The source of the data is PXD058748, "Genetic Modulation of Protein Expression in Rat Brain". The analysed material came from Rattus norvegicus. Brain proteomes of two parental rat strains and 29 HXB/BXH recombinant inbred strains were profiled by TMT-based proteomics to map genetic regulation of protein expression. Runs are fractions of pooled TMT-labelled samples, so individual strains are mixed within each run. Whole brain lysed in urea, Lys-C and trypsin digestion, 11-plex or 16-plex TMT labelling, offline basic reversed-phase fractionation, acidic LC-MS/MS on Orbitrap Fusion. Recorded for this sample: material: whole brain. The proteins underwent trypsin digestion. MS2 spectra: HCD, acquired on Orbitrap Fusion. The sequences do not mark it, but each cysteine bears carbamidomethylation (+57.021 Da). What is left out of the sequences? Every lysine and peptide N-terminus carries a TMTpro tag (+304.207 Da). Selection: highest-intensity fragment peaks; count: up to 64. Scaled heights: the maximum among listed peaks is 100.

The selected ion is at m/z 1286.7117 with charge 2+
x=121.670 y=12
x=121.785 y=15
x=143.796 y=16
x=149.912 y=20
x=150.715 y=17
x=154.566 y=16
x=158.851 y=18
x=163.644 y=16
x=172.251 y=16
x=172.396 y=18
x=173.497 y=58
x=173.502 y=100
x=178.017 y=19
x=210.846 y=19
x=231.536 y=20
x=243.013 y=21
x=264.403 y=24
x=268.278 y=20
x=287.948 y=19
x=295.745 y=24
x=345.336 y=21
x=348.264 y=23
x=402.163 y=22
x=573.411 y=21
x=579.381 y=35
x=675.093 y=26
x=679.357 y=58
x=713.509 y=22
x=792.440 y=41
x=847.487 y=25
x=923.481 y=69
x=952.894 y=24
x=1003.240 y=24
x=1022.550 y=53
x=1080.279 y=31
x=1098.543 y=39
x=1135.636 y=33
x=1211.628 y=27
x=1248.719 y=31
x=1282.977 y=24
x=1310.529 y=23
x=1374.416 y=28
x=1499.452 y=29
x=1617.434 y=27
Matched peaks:
y2 579.381
y7 1098.543
y8 1211.628
b4 679.357
b5 792.440
b6 923.481
b7 1022.550
b8 1135.636
b9 1248.719
First choice: TASDLMVLLLLGDESMQK (prob. 99%)
PTMs: only the fixed ones
Formula: C100[13C]14H196N22[15N]4O35S2
Error: -2.3 ppm
Matched intensity: 31%
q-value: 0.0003
Taxon: Rattus norvegicus
Neutral mass: 2571.409 Da